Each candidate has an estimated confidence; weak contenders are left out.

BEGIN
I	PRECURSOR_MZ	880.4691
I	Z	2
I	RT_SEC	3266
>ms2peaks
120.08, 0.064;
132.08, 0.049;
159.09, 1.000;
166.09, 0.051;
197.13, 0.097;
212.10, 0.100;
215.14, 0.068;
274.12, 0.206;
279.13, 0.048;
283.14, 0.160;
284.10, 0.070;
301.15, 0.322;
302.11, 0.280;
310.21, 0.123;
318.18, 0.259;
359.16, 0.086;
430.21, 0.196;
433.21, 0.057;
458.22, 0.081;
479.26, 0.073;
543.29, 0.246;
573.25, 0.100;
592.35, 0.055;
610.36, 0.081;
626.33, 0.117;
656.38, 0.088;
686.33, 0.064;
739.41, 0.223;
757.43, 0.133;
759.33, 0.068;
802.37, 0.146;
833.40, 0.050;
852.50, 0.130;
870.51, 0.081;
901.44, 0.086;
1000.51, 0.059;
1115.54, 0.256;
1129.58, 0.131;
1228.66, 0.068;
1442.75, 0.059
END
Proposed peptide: ITIPNAFIGSDVVDWL (50%); or ITIPNAFLGSDVVDWL (50%)
Mass alone cannot separate the I and L versions.
Precursor neutral mass: 1758.924 Da
Interpreted peaks, taking the likeliest candidate:
159.09 → imm W
302.11 → int. DW
318.18 → y2
543.29 → int. PNAFI
739.41 → b7-18
274.12 → int. DW-28
430.21 → int. PNAF
283.14 → int. PNA
757.43 → b7
1129.58 → b11
852.50 → b8-18
310.21 → b3-18
212.10 → int. PN
197.13 → b2-18
359.16 → int. GSDV
610.36 → b6
870.51 → b8
215.14 → b2
1228.66 → b12
120.08 → imm F
1442.75 → b14
433.21 → y3
592.35 → b6-18
833.40 → y7

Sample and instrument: The sample derives from Homo sapiens. The study examines how casein kinase 1 epsilon (CK1ε) controls the conformation of Dishevelled-3 (DVL3) in the Wnt pathway. For mass spectrometry, FLAG-DVL3 was overexpressed in HEK293 cells with or without the studied kinase, immunoprecipitated and gel-separated, and the DVL3 band was analysed for protein identification and phosphosites. Sample conditions: strain: HEK293; material: immunoprecipitated FLAG-DVL3 gel band from cells; genotype: FLAG-DVL3 overexpression; extract: in-gel trypsin/chymotrypsin digest, unenriched; method: nanoLC-MS/MS DDA HCD, 65 min gradient. Protein digestion was performed with trypsin. Fragmentation: HCD.